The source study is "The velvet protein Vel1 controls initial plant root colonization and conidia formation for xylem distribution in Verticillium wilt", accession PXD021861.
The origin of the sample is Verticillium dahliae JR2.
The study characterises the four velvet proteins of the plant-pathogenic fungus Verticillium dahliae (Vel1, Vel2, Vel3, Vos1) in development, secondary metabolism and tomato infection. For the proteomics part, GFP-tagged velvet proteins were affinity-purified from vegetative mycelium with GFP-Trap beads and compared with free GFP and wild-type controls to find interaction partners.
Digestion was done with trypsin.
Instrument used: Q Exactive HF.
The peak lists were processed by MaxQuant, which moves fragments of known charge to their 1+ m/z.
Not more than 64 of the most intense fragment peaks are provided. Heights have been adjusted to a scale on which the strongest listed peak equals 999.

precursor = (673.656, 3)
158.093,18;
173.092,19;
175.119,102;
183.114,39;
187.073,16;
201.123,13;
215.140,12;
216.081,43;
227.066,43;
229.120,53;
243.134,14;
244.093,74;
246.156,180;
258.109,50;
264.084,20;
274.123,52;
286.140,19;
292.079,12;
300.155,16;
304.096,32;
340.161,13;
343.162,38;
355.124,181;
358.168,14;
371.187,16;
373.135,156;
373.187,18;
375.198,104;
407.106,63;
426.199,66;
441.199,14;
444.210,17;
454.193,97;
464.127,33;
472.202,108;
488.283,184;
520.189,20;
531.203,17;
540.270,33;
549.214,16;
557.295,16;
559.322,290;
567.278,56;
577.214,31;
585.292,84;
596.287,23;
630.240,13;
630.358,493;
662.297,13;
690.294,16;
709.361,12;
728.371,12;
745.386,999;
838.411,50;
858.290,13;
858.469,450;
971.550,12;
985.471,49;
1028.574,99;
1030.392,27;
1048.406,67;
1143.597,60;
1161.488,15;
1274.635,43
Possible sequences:
  EDQVLC(cam)MDGLIDAALEAR, probability 99%
Formula: C83H139N23O31S2
Matched intensity: 89%
Backbone bonds with an ion: 15 of 17
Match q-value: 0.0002
Source protein: Amine oxidase domain-containing protein (BJF96_g5050, A0A2J8ECS8)
Protein's organism: Verticillium dahliae
Measured neutral mass: 2017.946 Da
Peaks accounted for:
158.093,18 <y1-NH3>;
173.092,19 <?>;
175.119,102 <y1>;
183.114,39 <?>;
187.073,16 <int DA>;
201.123,13 <int ID-CO>;
215.140,12 <int LE-CO>;
216.081,43 <?>;
227.066,43 <b2-H2O>;
229.120,53 <int ID>;
243.134,14 <int LE>;
244.093,74 <int DQ>;
246.156,180 <y2>;
258.109,50 <int DAA>;
264.084,20 <int C(cam)M-CO>;
274.123,52 <int LC(cam)>;
286.140,19 <int DGL>;
292.079,12 <int C(cam)M>;
300.155,16 <int IDA>;
304.096,32 <int MDG>;
340.161,13 <?>;
343.162,38 <int DQV>;
355.124,181 <b3-H2O>;
358.168,14 <y3-NH3>;
371.187,16 <?>;
373.135,156 <b3>;
373.187,18 <?>;
375.198,104 <y3>;
407.106,63 <int C(cam)MD>;
426.199,66 <?>;
441.199,14 <?>;
444.210,17 <a4>;
454.193,97 <b4-H2O>;
464.127,33 <int C(cam)MDG>;
472.202,108 <b4>;
488.283,184 <y4>;
520.189,20 <int LC(cam)MD>;
531.203,17 <?>;
540.270,33 <?>;
549.214,16 <?>;
557.295,16 <a5>;
559.322,290 <y5>;
567.278,56 <b5-H2O>;
577.214,31 <?>;
585.292,84 <b5>;
596.287,23 <?>;
630.240,13 <?>;
630.358,493 <y6>;
662.297,13 <?>;
690.294,16 <?>;
709.361,12 <?>;
728.371,12 <?>;
745.386,999 <y7>;
838.411,50 <?>;
858.290,13 <?>;
858.469,450 <y8>;
971.550,12 <y9>;
985.471,49 <?>;
1028.574,99 <y10>;
1030.392,27 <b9-H2O>;
1048.406,67 <b9>;
1143.597,60 <y11>;
1161.488,15 <b10>;
1274.635,43 <y12>